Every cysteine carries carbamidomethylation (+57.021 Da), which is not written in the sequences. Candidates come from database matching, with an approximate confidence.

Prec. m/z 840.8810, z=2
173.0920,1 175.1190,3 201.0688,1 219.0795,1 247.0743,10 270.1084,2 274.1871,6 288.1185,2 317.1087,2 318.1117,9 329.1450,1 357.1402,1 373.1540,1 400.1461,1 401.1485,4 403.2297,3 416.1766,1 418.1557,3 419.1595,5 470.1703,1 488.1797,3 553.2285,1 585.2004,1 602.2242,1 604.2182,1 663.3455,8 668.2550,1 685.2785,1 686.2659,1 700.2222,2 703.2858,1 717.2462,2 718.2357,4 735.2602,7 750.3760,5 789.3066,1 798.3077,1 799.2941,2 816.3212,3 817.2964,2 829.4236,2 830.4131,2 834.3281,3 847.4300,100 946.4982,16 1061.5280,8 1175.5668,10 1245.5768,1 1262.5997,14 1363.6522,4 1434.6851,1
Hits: {"MDATSNDVPSPYEVR": "99%"}
Precursor mass error: +0.8 ppm | Share of listed intensity explained: 91% | Bonds covered: 12 of 14 | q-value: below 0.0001 | Source protein: Protein disulfide-isomerase (NEZAVI_LOCUS3568, A0A9P0H442) | Precursor neutral mass: 1679.747 Da
Peak identities: [(173.0920, "internal AT"), (175.1190, "y1"), (219.0795, "a2"), (247.0743, "b2"), (270.1084, "internal DAT-H2O"), (274.1871, "y2"), (288.1185, "internal DAT"), (317.1087, "internal SND"), (318.1117, "b3"), (329.1450, "internal NDV"), (401.1485, "b4-H2O"), (403.2297, "y3"), (416.1766, "internal SNDV"), (418.1557, "internal TSND"), (419.1595, "b4"), (488.1797, "b5-H2O"), (602.2242, "b6-H2O"), (663.3455, "y5"), (717.2462, "b7-H2O"), (718.2357, "b7-NH3"), (735.2602, "b7"), (750.3760, "y6"), (816.3212, "b8-H2O"), (817.2964, "b8-NH3"), (829.4236, "y7-H2O"), (834.3281, "b8"), (847.4300, "y7"), (946.4982, "y8"), (1061.5280, "y9"), (1175.5668, "y10"), (1245.5768, "y11-NH3"), (1262.5997, "y11"), (1363.6522, "y12"), (1434.6851, "y13")]

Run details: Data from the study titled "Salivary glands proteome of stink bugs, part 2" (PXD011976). The sample analysed here came from Nezara viridula. Sample details: material: salivary glands; sex and stage: mature female; extract: soluble protein extract, trypsin digest. Peptides were produced with trypsin as the protease. The instrument was Q Exactive Plus.